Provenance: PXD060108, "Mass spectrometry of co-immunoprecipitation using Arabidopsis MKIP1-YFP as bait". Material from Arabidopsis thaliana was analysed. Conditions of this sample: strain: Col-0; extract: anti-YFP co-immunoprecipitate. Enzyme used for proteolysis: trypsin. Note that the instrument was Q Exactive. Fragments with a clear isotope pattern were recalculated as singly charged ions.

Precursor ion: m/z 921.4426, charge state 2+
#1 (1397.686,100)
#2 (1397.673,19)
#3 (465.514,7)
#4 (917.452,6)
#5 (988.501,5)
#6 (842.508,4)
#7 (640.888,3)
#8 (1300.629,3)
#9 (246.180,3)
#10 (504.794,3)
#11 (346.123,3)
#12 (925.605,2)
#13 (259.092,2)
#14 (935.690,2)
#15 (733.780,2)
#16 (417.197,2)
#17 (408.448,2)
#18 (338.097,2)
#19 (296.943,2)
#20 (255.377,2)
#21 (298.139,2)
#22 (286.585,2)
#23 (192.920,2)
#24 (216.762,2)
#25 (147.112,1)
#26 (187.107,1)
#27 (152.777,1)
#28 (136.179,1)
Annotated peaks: y1 = 147.112 | y2 = 246.180 | y9 = 917.452 | y13 = 1300.629 | y14 = 1397.686 | b2 = 187.107 | b3-H2O = 298.139 | internal EE = 259.092 | internal SEE = 346.123
Rank 1: VSEEPPSQAGEIAEGDVK
Probability correct: 0.90
Modifications: none; Molecular formula: C77H124N20O32; Mass error: +0.9 ppm; Intensity explained: 65%; Residues whose order the peaks leave open: V1-S2, P6-A9, G10-D16